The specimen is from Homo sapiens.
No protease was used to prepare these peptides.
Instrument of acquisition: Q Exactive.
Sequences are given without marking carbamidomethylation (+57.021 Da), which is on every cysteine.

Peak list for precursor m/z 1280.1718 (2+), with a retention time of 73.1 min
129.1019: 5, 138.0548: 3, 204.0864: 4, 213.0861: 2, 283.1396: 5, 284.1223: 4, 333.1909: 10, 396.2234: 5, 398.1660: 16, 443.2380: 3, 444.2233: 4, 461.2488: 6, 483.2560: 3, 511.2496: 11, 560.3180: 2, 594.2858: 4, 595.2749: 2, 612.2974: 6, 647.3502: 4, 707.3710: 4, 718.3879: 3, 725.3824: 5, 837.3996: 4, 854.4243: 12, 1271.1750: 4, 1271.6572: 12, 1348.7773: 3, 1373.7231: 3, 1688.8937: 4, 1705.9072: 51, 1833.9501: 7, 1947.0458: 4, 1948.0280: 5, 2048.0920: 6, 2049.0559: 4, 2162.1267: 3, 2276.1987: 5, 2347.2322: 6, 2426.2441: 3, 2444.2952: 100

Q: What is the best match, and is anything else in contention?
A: {"DPANITLEPMEIRTFLASVQWK": "99%"}

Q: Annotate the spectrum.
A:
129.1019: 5 y1-18, 138.0548: 3 unknown, 204.0864: 4 unknown, 213.0861: 2 b2, 283.1396: 5 int(PAN), 284.1223: 4 b3, 333.1909: 10 y2, 396.2234: 5 int(PANI), 398.1660: 16 b4, 443.2380: 3 y3-18, 444.2233: 4 y3-17, 461.2488: 6 y3, 483.2560: 3 a5, 511.2496: 11 b5, 560.3180: 2 y4, 594.2858: 4 b6-18, 595.2749: 2 b6-17, 612.2974: 6 b6, 647.3502: 4 y5, 707.3710: 4 b7-18, 718.3879: 3 y6, 725.3824: 5 b7, 837.3996: 4 b8-17, 854.4243: 12 b8, 1271.1750: 4 unknown, 1271.6572: 12 p-17^2, 1348.7773: 3 y11, 1373.7231: 3 unknown, 1688.8937: 4 y14-17, 1705.9072: 51 y14, 1833.9501: 7 unknown, 1947.0458: 4 unknown, 1948.0280: 5 y16, 2048.0920: 6 unknown, 2049.0559: 4 unknown, 2162.1267: 3 unknown, 2276.1987: 5 y19, 2347.2322: 6 y20, 2426.2441: 3 unknown, 2444.2952: 100 y21

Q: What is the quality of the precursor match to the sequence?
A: Calc. m/z 1280.1674, error +3.4 ppm.

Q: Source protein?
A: Lysosomal alpha-mannosidase (MAN2B1, O00754), residues 986 to 1007.

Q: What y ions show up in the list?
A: y2, y3, y4, y5, y6, y11, y14, y16, y19, y20 and y21.